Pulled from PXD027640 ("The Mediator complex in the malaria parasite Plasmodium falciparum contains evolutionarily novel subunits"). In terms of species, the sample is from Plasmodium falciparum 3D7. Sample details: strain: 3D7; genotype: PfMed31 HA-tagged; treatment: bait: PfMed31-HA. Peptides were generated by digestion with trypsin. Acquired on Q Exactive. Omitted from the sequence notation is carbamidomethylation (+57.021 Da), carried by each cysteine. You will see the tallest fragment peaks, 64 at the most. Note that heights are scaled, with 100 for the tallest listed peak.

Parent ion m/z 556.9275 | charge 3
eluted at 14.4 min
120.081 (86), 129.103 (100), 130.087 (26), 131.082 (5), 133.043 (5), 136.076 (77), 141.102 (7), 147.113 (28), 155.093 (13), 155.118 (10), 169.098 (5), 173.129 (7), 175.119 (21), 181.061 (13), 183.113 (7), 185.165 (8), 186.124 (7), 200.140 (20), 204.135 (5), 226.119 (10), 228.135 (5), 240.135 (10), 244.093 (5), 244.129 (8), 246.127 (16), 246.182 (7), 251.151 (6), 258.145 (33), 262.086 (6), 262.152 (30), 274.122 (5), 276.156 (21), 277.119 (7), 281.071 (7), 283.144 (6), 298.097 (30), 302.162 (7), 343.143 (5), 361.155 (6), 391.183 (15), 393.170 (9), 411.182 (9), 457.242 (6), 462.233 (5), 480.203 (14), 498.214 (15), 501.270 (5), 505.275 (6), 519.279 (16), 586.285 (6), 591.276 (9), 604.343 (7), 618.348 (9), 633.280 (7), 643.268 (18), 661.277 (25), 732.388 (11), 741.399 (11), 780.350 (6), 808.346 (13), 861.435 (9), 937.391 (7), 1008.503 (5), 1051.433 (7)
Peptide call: HCLSYFENVKDEK (0.99)
Chemical formula: C73H109N19O24S | Calculated monoisotopic mass: 1667.7614 Da | Intensity explained: 72% | Cleavages seen: 11 of 12 | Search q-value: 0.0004 | Protein match: Coatomer subunit epsilon, putative (PF3D7_0808400, C0H4T1) | Location: 18-30 | Precursor neutral mass: 1667.761 Da | Order taken from the database: H1-C2
Fragment matches:
120.081: imm(F)
129.103: y1-18
130.087: y1-17
133.043: imm(C(cam))
136.076: imm(Y)
147.113: y1
244.093: internal EN
244.129: internal KD
246.127: internal CL-28
258.145: y2-18
274.122: internal CL
276.156: y2
277.119: internal FE
298.097: b2
343.143: internal CLS-18
361.155: internal CLS
391.183: y3
393.170: b3-18
411.182: b3
457.242: internal NVKD
480.203: b4-18
498.214: b4
501.270: y4-18
519.279: y4
586.285: y9^2
618.348: y5
633.280: a5
643.268: b5-18
661.277: b5
732.388: y6
780.350: a6
808.346: b6
861.435: y7
937.391: b7
1008.503: y8
1051.433: b8